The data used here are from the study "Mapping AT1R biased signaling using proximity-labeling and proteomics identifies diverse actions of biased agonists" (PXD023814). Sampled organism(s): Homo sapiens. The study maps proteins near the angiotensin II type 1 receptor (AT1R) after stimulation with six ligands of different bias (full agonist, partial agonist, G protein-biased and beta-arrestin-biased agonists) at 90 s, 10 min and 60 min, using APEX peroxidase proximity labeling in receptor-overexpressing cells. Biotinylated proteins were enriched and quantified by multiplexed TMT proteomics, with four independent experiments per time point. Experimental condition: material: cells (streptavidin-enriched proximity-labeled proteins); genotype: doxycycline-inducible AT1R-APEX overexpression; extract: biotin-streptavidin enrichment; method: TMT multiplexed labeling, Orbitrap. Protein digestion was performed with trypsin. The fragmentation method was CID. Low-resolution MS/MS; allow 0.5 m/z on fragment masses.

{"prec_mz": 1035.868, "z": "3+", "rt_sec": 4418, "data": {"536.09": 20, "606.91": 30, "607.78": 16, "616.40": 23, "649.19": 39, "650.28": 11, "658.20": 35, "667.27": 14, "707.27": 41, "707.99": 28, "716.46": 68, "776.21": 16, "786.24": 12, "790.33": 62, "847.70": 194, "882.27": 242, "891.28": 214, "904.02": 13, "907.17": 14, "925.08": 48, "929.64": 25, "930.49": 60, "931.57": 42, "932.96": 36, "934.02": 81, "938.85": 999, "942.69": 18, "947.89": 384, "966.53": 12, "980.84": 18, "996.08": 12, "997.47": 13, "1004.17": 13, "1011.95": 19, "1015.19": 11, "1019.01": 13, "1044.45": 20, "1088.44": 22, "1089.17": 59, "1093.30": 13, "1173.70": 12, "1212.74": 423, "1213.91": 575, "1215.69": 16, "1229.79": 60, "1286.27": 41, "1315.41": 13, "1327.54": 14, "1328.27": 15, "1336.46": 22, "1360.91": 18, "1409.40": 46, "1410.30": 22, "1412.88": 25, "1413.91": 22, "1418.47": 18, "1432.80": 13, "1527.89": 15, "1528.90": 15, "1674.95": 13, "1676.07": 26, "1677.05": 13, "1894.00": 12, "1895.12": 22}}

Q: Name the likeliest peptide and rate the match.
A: (tmt)-QYQHGSVSDTVFDSIPANPALLTYPR, probability 99%

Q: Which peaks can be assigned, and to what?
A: 536.09 (y4), 1212.74 (y11), 606.91 (y11²⁺), 1412.88 (y13 +SI), 616.40 (b9²⁺), 716.46 (b11²⁺ +TV), 847.70 (b13²⁺ +FD), 891.28 (b14²⁺ +S), 947.89 (b15²⁺ +I), 1336.46 (b23²⁺), 882.27 (b14-H2O²⁺ or b14-NH3²⁺), 938.85 (b15-H2O²⁺ or b15-NH3²⁺), 1413.91 (y13 iso1)

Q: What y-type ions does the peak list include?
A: y4, y11 and y13.

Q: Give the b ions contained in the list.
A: b9, b11, b13, b14, b15 and b23.

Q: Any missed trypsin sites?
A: Zero.